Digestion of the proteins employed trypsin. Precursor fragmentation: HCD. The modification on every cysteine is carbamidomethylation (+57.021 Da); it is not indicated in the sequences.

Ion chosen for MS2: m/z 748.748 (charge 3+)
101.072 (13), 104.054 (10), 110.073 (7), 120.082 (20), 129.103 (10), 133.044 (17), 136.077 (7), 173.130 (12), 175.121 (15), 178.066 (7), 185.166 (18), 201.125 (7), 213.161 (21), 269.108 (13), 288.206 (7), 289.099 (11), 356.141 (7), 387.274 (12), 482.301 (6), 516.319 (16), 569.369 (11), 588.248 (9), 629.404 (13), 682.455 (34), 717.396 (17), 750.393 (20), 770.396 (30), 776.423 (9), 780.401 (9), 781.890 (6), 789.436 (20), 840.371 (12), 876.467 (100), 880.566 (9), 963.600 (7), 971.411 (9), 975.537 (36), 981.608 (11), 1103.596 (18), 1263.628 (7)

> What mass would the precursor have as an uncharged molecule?
By the relation M = (m/z − 1.00728) × 3, M is 2243.222 Da.

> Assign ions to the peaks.
101.07 immonium Q, 133.04 immonium C(cam), 175.12 y1, 185.17 a2, 213.16 b2, 288.21 y2, 289.10 internal-CQ, 387.27 y3, 482.30 b9-H2O++, 516.32 y4, 569.37 b5, 588.25 internal-PTTCQ, 629.40 y5, 682.46 b6, 781.89 y13++, 789.44 y6, 876.47 y7, 963.60 b9-H2O, 975.54 y8, 981.61 b9, 1103.60 y9, 1263.63 y10

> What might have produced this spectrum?
VLIKDIPTTCQVSCLEVLR (confidence 0.99)

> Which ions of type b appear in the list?
b2, b5, b6 and b9.